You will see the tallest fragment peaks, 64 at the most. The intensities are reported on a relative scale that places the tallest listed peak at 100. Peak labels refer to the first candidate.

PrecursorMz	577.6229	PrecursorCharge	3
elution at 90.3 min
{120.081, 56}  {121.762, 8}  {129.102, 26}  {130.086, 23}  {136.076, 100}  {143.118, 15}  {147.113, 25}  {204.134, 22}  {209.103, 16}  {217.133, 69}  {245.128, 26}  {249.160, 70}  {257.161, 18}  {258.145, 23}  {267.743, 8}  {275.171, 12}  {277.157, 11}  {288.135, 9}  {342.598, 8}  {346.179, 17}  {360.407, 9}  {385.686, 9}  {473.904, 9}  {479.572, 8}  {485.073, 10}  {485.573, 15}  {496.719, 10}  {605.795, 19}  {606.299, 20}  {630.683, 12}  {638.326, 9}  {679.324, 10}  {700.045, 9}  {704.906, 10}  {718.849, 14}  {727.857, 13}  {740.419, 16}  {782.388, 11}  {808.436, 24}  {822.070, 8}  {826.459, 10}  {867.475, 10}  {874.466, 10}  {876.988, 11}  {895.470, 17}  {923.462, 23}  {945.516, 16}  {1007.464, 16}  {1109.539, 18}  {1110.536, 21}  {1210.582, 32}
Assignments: y1 147.113 | y2 204.134 | y5 638.326 | y7 808.436 | y8 923.462 | y9 1109.539 | y10 1210.582 | y10^2 605.795 | y11^2 679.324 | y12^2 727.857 | y12^3 485.573 | b2 277.157 | y1-H2O 129.102 | y1-NH3 130.086 | y12-H2O^2 718.849 | a2 249.160 | int. PF-CO 217.133 | int. PF 245.128 | int. TW 288.135 | int. PFT 346.179 | imm F 120.081 | imm Y 136.076 | y10^2 13C 606.299 | y9 13C 1110.536
Interpretation: LYPFTWDAVRYN(deam)GK (very high)
Modifications: deamidation on N12; Elemental formula: C83H115N19O22; Calculated monoisotopic mass: 1729.8464 Da; Explained intensity: 68%; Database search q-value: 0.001; Precursor neutral mass: 1729.847 Da; Residues the ladder does not order: L1-Y2, A8-V9, R10-N12

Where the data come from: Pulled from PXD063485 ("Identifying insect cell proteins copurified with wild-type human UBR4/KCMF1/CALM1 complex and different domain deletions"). Sample organism: Trichoplusia ni. The sample: strain: High Five cells; material: purified recombinant human UBR4/KCMF1/CALM1 complex with copurified insect proteins; extract: HisTrap affinity and size-exclusion purification. Protease for the digest: trypsin. Acquisition: HCD on Orbitrap Exploris 480.